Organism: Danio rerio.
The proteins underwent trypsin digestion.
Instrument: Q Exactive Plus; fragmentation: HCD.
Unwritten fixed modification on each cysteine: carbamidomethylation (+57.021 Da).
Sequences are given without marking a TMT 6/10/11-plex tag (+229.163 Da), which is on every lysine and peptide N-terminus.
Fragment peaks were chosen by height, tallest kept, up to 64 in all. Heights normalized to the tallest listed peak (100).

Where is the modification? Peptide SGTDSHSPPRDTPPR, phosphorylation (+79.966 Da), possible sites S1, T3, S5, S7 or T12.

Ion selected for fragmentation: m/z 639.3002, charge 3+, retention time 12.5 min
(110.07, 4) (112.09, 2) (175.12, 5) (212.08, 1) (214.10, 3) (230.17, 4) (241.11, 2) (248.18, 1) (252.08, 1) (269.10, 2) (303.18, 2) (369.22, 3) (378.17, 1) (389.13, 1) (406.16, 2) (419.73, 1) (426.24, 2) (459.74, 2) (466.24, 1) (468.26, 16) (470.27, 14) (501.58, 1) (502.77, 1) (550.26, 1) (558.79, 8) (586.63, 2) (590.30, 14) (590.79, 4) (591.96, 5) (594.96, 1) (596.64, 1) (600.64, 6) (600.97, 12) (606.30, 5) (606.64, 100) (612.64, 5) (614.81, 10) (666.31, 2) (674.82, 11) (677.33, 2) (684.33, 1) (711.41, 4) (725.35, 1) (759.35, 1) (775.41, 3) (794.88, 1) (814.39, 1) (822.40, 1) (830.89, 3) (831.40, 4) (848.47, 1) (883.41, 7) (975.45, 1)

The modified residue is S7: SGTDSHS[Phospho]PPRDTPPR. The ion evidence from b5 at 677.33 and b6 at 814.39 matches a modified S7 and not a modification on S5. It is S7, and not T3, that fits b4 at 590.30, b5 at 677.33 and b6 at 814.39. What is seen for y7++ at 419.73, y8++ at 468.26 and y4 at 470.27 fits S7 and does not fit T12.

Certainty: 0.99
Ions assigned: 175.12 [y1] | 369.22 [y3] | 470.27 [y4] | 419.73 [y7++] | 468.26 [y8++] | 590.30 [b4] | 677.33 [b5] | 814.39 [b6] | 459.74 [y8-NH3++] | 502.77 [y9-H3PO4++] | 614.81 [y11-H3PO4++] | 883.41 [b7-H3PO4] | 674.82 [b11-H3PO4++] | 725.35 [b12-H3PO4++] | 822.40 [b14-H3PO4++] | 606.64 [precursor-H3PO4+++] | 466.24 [internal-PPRD] | 110.07 [immonium H] | 112.09 [immonium R-NH3] | 230.17 [tag ion]